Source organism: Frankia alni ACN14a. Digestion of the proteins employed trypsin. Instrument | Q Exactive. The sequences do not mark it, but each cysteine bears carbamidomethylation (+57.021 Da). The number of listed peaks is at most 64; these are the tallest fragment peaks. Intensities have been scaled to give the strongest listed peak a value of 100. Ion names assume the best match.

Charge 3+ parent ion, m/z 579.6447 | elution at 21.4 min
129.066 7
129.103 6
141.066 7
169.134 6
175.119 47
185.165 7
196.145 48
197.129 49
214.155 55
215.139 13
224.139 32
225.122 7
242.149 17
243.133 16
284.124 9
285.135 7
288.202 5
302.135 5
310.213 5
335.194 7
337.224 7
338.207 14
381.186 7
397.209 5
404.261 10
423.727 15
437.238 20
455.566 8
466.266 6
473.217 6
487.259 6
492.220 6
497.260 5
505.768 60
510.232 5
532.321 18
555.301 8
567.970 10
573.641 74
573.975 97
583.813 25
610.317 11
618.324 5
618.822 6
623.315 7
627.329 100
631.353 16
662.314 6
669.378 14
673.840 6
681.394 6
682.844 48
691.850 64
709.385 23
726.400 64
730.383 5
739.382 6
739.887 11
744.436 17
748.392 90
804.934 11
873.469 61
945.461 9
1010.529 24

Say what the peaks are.
627.329 y11++, 573.975 p-NH3+++, 748.392 y13++, 573.641 p-H2O+++, 726.400 y6+, 691.850 y12++, 873.469 y7+, 505.768 y8++, 214.155 a2+, 682.844 y12-H2O++, 175.119 y1+, 224.139 b2-H2O+, 583.813 y10++, 1010.529 y8+, 709.385 b7-H2O+, 437.238 y7++, 532.321 y4+, 242.149 b2+, 243.133 internal LE, 423.727 b8-H2O++, 669.378 y5+, 338.207 b3-NH3+, 215.139 internal LE-CO, 804.934 y14++, 610.317 b6-H2O+, 404.261 y3+, 555.301 y9++, 381.186 internal SGVH, 335.194 y5++, 285.135 internal HF, 225.122 b2-NH3+, 337.224 b3-H2O+, 618.822 y11-H2O++ isotope, 739.382 y13-H2O++, 466.266 b4-H2O+, 497.260 b9-H2O++, 618.324 y11-H2O++

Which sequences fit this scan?
QLLESGVHFGHQTKR - high, 99%

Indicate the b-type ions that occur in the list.
b2.

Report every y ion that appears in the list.
y1, y3, y4, y5, y6, y7, y8, y9, y10, y11, y12, y13 and y14.

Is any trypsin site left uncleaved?
1 (after K14).

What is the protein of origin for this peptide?
Small ribosomal subunit protein uS2 (rpsB, Q0RDQ4), residues 8 to 22.